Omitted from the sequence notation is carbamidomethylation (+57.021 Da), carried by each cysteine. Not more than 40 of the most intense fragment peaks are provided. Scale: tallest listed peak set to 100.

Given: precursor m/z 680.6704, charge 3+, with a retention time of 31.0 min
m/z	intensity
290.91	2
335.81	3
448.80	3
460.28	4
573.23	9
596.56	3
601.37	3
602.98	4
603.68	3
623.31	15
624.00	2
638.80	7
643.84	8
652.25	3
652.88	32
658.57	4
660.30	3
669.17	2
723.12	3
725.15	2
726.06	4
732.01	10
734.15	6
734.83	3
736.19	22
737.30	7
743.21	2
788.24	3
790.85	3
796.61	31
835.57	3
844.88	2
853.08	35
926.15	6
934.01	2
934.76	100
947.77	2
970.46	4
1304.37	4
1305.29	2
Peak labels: y5 573.23, y6 +Y 736.19, y10^2 601.37, y12^2 +FN 732.01, y13^2 +E 796.61, y14^2 +I 853.08, y15^2 +Y 934.76, y15^3 623.31, b3 +TAY 335.81, b6 +IEF 725.15, b10^2 602.98, b11 +V 1304.37, b11^2 652.88, b12^2 +Y 734.15, b13^2 +L 790.85, y6 iso1 737.30, b11 iso1 1305.29
Peptide candidates:
#1 TAYIEFNHDNVYLQNAK, probability 99%
Modifications: none | Chemical formula: C92H134N24O29 | Monoisotopic mass: 2038.9749 Da | Backbone bonds with an ion: 10 of 16 | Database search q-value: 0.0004 | From protein: Peptide/nickel transport system substrate-binding protein/oligopeptide transport system substrate-binding protein (C8U37_10839, A0A2T5IKX0) | Residues: 298-314 | Precursor neutral mass: 2038.989 Da

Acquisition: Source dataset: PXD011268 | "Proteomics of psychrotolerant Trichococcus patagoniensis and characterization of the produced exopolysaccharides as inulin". Sample species: Trichococcus patagoniensis. Experimental condition: strain: DSM 18806T; material: cells; treatment: growth at 0 °C; extract: French press lysate, in-gel tryptic digest; fraction: gel slice b. Cleaved with trypsin. Spectra were acquired by CID fragmentation; the instrument was LTQ Orbitrap. Expect fragment mass errors of up to 0.5 m/z.